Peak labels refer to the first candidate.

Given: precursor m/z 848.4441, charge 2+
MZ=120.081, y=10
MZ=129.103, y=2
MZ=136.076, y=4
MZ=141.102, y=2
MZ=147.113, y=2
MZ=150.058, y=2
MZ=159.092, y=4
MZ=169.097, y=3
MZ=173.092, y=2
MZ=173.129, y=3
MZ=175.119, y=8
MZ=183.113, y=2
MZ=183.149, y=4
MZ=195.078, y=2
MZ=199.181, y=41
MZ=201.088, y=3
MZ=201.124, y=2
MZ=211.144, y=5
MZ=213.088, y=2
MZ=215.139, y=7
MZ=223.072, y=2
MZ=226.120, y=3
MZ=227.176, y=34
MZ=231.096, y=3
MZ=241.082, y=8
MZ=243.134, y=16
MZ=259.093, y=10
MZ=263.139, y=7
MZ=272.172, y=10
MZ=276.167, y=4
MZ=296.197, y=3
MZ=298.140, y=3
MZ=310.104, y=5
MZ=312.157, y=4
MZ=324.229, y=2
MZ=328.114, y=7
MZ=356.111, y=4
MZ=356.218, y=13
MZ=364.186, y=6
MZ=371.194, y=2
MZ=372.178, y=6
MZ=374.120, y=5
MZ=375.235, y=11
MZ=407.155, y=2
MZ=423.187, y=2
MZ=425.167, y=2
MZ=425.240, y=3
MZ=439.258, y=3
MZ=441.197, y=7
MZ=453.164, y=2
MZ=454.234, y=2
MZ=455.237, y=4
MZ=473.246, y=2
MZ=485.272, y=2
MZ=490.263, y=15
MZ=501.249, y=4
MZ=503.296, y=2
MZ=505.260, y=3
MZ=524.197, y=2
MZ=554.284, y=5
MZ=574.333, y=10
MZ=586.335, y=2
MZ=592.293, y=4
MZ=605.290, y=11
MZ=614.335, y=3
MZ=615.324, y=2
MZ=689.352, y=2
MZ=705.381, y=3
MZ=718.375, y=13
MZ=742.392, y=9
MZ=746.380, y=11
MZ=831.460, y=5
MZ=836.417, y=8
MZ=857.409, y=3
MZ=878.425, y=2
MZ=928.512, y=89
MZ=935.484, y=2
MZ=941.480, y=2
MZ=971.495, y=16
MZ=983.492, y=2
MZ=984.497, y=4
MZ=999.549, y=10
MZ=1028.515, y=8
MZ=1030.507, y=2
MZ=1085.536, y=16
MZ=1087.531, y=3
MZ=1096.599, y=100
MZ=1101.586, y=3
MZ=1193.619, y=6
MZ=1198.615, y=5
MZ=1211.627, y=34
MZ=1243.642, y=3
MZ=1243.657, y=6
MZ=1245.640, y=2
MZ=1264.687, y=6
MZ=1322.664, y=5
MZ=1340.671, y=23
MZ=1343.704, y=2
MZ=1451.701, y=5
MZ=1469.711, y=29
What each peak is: y1 +R = 175.12, y2 +T = 276.17, y3 +V = 375.24, y4 +D = 490.26, y5 +D = 605.29, y6 +L = 718.38, y7 +L = 831.46, y8 +P = 928.51, y9 +A = 999.55, y10 +P = 1096.60, y11 +S[Formyl] = 1211.63, y12 +E = 1340.67, y13 +E = 1469.71, b2 +IL = 227.18, b3 +E = 356.22, y11-18 = 1193.62, y12-18 = 1322.66, y13-18 = 1451.70, a2 = 199.18, int. PA-28 = 141.10, int. PA = 169.10, int. VT-28 = 173.13, int. VT-18 = 183.11, int. PL-28 = 183.15, int. S[Formyl]P-18 = 195.08, int. VT = 201.12, int. PL = 211.14, int. S[Formyl]P = 213.09, int. LE-28 = 215.14, int. EE-28 = 231.10, int. EE-18 = 241.08, int. LE = 243.13, int. EE = 259.09, int. PLL = 324.23, int. EES[Formyl]-18 = 356.11, int. LEE = 372.18, int. EES[Formyl] = 374.12, int. PLLD = 439.26, int. PLLDD = 554.28
First choice: ILEES[Formyl]PAPLLDDVTR (0.90)
Elemental formula: C74H122N18O27 | Precursor error: +0.6 ppm | Bonds covered: 13 of 14 | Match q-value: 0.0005 | Protein's organism: Sordaria macrospora | Precursor neutral mass: 1694.874 Da

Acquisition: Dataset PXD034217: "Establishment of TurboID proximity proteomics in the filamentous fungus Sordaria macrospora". The biological source of the sample is Sordaria macrospora. Sample details: material: mycelium; medium: Sordaria Westergaard's medium with 50 nM biotin and 40 mg/L arginine; time: 4 days growth; treatment: biotin boost 10 µM, 30 min; extract: biotin affinity purification (Strep-Tactin). Protease used: trypsin. What were the spectra measured on? Q Exactive HF. Where isotope peaks gave a fragment's charge, it was converted to its singly charged m/z.